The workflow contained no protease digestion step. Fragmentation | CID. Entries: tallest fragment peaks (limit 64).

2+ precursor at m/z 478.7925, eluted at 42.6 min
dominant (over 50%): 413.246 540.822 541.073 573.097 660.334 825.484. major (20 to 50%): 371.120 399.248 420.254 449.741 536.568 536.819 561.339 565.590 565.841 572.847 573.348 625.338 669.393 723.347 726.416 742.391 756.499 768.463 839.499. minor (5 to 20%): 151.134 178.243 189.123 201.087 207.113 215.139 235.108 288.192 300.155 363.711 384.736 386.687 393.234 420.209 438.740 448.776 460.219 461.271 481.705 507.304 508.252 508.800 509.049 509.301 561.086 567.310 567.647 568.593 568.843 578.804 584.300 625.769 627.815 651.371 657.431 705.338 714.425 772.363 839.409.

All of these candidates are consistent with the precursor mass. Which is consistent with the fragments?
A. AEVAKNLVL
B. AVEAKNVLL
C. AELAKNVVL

A, i.e. AEVAKNLVL. Number of matched b and y ions: 8 for A, 4 for B and 6 for C.

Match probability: 95%
What each peak is: 413.246 (b8²⁺); 825.484 (b8); 726.416 (b7); 756.499 (y7); 657.431 (y6); 201.087 (b2); 363.711 (b7²⁺); 300.155 (b3)
Probable second peptide in the scan: KINEAIVAV [z=2] - 189.123 (y2); 288.192 (y3); 669.393 (b6); 768.463 (b7); 839.499 (b8)